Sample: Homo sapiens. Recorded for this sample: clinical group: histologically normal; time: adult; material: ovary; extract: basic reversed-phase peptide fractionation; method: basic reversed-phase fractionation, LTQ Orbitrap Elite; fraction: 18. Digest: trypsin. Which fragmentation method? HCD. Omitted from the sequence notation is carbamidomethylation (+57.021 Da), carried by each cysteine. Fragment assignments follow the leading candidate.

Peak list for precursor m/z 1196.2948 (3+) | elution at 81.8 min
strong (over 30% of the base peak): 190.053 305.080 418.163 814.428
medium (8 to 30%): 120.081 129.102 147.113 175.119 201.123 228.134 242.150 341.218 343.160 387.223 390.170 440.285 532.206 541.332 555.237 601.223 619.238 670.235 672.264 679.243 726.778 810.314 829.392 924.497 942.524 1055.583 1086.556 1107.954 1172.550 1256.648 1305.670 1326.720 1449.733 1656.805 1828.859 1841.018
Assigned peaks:
y(1) +K	147.113
y(7)	814.428
y(8) +K	942.524
b(1) +(+42.01)-M(+15.99)	190.053
b(2) +D	305.080
b(3) +L	418.163
b(4) +N	532.206
b(5) +S	619.238
y(1)-H2O	129.102
b(5)-CH4SO	555.237
b(5)-H2O	601.223
b(6)-H2O	672.264
b(11)-NH3	1172.550
a(3)	390.170
internal TV	201.123
internal LN	228.134
internal LQ	242.150
internal VLQ	341.218
internal DLN	343.160
internal STVV	387.223
internal VVLQ	440.285
Potential peptides:
#1 (+42.01)-M(+15.99)DLNSASTVVLQVLTQATSQDTAVLKPAEEQLK, strong, 90%
Calculated mass: 3585.8448 Da | Precursor mass error: +5.0 ppm | Intensity explained: 75% | Protein: Importin-11 (IPO11, Q9UI26) | Position in protein: 1-33 | Organism: Homo sapiens | Observed mass: 3585.863 Da | Order not shown by the fragments: A6-L25, P27-L32